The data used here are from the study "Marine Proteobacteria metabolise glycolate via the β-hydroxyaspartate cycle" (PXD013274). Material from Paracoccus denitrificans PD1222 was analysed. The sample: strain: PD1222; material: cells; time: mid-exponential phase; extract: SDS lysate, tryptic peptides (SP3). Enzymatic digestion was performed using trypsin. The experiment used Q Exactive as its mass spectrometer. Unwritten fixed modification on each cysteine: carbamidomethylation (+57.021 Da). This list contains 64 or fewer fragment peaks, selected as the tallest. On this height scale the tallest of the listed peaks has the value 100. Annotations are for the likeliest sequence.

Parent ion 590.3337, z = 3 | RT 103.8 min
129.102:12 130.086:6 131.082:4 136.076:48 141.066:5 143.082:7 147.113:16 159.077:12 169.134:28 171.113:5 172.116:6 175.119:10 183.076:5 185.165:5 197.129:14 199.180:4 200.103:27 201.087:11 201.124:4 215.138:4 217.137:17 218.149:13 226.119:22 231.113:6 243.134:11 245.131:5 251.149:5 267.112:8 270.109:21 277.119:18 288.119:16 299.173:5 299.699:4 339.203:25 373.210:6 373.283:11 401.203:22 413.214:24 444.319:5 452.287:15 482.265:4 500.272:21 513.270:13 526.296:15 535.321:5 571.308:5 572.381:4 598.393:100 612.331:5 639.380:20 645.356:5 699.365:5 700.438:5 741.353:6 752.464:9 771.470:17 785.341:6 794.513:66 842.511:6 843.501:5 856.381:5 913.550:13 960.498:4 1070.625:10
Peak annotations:
147.11 y1 +K
373.28 y3 +LL
598.39 y5 +PQ
299.70 y5++
794.51 y7 +PV
1070.63 y9 +FE
159.08 b2 +AS
288.12 b3 +E
401.20 b4 +L
500.27 b5 +V
571.31 b6 +A
699.37 b7 +Q
129.10 y1-H2O
130.09 y1-NH3
141.07 b2-H2O
270.11 b3-H2O
482.27 b5-H2O
131.08 a2
373.21 a4
299.17 int VAQ
339.20 int PQL
452.29 int PQLL
535.32 int PVPQL
Match: ASELVAQFEPVPQLLK - secure
Formula: C82H133N19O24 | Calculated mass: 1767.9771 Da | Matched intensity: 47% | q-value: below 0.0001 | Taxon: Paracoccus denitrificans | Precursor neutral mass: 1767.979 Da | Residues whose order the peaks leave open: A1-S2, F8-E9, P10-V11, P12-Q13